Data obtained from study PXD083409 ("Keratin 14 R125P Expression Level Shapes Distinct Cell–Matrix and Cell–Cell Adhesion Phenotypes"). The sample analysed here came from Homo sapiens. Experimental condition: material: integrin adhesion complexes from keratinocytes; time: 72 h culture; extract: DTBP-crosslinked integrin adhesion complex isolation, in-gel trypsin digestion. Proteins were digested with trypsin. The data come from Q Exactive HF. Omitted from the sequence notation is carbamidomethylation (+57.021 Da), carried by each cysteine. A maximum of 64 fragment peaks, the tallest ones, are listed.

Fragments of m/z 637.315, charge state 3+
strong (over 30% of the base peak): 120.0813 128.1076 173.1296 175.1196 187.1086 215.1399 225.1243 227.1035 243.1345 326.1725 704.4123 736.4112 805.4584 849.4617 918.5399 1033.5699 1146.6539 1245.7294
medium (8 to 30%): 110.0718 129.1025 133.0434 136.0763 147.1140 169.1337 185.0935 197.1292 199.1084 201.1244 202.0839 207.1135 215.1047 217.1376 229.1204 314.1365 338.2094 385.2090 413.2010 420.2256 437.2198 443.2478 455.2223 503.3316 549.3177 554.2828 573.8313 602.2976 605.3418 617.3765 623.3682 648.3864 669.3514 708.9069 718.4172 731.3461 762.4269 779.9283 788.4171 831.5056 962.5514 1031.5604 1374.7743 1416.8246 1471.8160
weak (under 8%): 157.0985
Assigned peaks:
175.12 → y1+ +R
549.32 → y4+ +FVQ
648.39 → y5+ +V
762.43 → y6+ +N
849.46 → y7+ +S
962.55 → y8+ +I
197.13 → b2+ +(+26)-LG
455.22 → b5+ +GSN
602.30 → b6+ +F
731.35 → b7+ +E
437.22 → b5-H2O+
169.13 → a2+
120.08 → imm. F
133.04 → imm. C(cam)
Call: (+26)-LGGSNFEGCISNVFVQR
Certainty: strong, 85%
Source protein: Laminin subunit alpha-3 (LAMA3, Q16787); Residues: 2887-2903; Species: Homo sapiens; Measured neutral mass: 1908.923 Da